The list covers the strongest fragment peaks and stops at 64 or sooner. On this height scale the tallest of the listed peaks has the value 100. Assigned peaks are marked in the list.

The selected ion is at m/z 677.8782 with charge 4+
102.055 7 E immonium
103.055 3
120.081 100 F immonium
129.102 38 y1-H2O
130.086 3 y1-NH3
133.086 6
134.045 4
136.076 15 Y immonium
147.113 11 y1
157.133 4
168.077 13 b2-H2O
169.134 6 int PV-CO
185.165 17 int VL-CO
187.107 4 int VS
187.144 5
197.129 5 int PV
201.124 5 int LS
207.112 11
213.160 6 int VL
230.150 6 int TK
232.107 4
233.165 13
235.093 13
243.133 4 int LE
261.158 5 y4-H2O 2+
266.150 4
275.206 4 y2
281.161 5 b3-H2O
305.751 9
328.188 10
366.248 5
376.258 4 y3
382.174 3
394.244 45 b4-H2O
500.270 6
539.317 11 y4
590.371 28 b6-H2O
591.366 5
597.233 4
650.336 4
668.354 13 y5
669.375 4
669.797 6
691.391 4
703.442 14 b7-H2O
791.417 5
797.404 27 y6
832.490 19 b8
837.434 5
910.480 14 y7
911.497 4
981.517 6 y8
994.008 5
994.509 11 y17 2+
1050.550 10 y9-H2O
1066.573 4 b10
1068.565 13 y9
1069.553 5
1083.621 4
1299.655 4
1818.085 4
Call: QGLLPVLE[Dehydrated]SFKVSFLSALEEYTKK, probability 30% or QGLLPVLES[Dehydrated]FKVSFLSALEEYTKK, probability 25% or QGLLPVLESFKVS[Dehydrated]FLSALEEYTKK, probability 25% or QGLLPVLESFKVSFLS[Dehydrated]ALEEYTKK, probability 5% or none of these, probability 15%
Too few site-determining ions to place the modification firmly.
Precursor neutral mass: 2707.484 Da

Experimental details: The sample is from Homo sapiens. The protease used was trypsin. These spectra were measured on Q Exactive.